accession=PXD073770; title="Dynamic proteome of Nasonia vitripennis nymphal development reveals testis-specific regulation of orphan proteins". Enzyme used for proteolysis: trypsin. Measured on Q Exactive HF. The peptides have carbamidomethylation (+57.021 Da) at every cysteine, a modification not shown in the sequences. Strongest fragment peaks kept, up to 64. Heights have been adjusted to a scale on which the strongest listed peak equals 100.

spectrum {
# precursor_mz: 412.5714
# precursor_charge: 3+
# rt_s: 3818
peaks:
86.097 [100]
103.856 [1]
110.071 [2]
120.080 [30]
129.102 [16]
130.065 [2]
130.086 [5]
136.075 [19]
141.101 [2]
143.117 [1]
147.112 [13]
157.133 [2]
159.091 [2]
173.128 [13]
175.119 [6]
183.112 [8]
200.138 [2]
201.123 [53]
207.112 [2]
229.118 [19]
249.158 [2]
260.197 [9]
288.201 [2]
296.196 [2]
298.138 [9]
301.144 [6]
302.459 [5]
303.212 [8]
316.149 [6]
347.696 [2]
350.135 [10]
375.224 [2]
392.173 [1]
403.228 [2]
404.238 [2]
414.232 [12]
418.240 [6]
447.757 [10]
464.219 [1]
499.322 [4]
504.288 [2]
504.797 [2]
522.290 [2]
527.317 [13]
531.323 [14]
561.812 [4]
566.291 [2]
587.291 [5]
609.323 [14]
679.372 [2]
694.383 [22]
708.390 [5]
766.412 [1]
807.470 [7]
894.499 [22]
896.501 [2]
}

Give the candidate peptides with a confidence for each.
IDISLYLDRK (99%)

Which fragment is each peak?
86.097: imm. L/I
129.102: y1-H2O
130.086: y1-NH3
136.075: imm. Y
147.112: y1
201.123: a2
229.118: b2
298.138: int(DIS-H2O)
303.212: y2
316.149: int(DIS)
347.696: y5 2+
404.238: y6 2+
418.240: y3
447.757: y7 2+
531.323: y4
561.812: y9 2+
694.383: y5
807.470: y6
894.499: y7

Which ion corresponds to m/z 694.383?
At m/z 694.383 the ion is y5, which denotes the last 5 residues (YLDRK), charge 1+.

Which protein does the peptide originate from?
Apolipophorins (100120378, A0A7M7G5E8), residues 2178 to 2187.